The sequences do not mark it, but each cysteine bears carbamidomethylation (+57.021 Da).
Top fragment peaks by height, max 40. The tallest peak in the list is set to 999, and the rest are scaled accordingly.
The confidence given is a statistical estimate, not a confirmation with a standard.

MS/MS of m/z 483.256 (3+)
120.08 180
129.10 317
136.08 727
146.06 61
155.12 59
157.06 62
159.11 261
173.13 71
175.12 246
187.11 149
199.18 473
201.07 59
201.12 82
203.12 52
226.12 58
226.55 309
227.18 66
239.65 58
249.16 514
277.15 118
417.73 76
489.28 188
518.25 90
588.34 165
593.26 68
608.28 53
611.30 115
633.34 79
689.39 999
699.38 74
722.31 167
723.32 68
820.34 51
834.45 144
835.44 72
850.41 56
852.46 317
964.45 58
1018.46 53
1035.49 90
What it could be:
* LISVANKEEW[Dioxidation]AR: probable, 85%
Modified residues: dioxidation on W10 | Share of listed intensity explained: 21% | Cleavages seen: 7 of 11 | From protein: Hydrogenase, Fe-only (Ferpe_0862, H9UBT3) | Protein positions: 601-612 | Residues whose order the peaks leave open: S3-V4, E9-A11
Fragment ions: 175.12 y1, 199.18 a2, 227.18 b2, 518.25 y8^2, 593.26 y4, 611.30 y10^2, 722.31 y5, 850.41 y6, 964.45 y7, 1018.46 y8-NH3, 1035.49 y8

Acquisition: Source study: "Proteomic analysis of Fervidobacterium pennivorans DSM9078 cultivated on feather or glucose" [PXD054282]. The origin of the sample is Fervidobacterium pennivorans DSM 9078. Conditions of this sample: strain: DSM 9078; genome: CP003260. enzyme=trypsin. Spectra from Orbitrap Exploris 480.